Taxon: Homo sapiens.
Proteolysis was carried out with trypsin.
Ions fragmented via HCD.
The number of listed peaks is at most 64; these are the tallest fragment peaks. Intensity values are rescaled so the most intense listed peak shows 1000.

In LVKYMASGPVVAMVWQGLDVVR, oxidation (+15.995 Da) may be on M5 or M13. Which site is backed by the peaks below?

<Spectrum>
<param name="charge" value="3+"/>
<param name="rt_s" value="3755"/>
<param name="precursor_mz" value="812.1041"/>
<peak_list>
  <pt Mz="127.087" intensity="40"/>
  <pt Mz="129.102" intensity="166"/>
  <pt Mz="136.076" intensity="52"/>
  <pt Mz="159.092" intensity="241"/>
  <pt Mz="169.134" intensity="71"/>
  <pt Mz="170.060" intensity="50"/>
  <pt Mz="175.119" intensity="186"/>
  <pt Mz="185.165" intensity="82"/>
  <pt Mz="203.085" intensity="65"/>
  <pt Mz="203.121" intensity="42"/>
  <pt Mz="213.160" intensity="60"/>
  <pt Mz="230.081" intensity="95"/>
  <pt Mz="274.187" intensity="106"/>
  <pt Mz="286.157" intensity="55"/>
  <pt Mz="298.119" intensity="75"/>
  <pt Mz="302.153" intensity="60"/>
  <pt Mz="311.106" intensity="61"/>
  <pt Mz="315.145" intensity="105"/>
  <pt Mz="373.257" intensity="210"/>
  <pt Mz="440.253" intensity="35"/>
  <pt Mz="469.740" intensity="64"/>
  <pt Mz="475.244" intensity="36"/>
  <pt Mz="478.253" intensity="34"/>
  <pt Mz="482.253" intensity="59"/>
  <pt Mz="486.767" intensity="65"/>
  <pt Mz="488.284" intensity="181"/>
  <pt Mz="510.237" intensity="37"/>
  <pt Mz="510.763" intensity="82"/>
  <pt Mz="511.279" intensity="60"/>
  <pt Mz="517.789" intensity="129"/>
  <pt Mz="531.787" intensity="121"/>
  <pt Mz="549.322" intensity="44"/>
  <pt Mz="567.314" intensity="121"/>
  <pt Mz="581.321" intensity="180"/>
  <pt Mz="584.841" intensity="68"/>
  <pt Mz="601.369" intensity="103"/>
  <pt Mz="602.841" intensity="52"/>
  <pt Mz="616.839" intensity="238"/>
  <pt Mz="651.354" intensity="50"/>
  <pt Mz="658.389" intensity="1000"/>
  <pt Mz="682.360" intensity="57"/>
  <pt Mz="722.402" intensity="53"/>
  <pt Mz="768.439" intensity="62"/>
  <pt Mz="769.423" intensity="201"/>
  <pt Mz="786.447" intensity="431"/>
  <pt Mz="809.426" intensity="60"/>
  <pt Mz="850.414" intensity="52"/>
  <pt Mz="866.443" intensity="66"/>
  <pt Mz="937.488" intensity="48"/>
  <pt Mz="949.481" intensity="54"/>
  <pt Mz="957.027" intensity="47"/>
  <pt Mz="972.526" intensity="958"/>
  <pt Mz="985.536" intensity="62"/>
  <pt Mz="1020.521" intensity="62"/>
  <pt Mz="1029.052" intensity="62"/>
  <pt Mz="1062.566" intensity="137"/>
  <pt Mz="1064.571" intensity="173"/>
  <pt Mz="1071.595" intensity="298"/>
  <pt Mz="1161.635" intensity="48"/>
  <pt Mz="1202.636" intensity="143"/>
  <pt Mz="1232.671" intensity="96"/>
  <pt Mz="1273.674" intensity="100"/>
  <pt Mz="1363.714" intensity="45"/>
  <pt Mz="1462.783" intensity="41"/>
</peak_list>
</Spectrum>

Putting the modification on M5 matches b11++ at 581.321, b12++ at 616.839 and y10 at 1202.636; putting it on M13 does not. It sits on M5: LVKYM[Oxidation]ASGPVVAMVWQGLDVVR.

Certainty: very high
Interpreted peaks:
m/z 175.119: y1
m/z 274.187: y2
m/z 373.257: y3
m/z 488.284: y4
m/z 601.369: y5
m/z 658.389: y6
m/z 786.447: y7
m/z 972.526: y8
m/z 486.767: y8++
m/z 1071.595: y9
m/z 1202.636: y10
m/z 1273.674: y11
m/z 213.160: b2
m/z 651.354: b5
m/z 809.426: b7
m/z 866.443: b8
m/z 482.253: b9++
m/z 1062.566: b10
m/z 531.787: b10++
m/z 1161.635: b11
m/z 581.321: b11++
m/z 1232.671: b12
m/z 616.839: b12++
m/z 1363.714: b13
m/z 682.360: b13++
m/z 1462.783: b14
m/z 768.439: y7-H2O
m/z 769.423: y7-NH3
m/z 478.253: y8-NH3++
m/z 185.165: a2
m/z 203.085: internal AM
m/z 286.157: internal VW
m/z 302.153: internal VAM
m/z 311.106: internal YM[Oxidation]
m/z 315.145: internal WQ
m/z 510.237: internal KYM[Oxidation]A
m/z 136.076: immonium Y
m/z 159.092: immonium W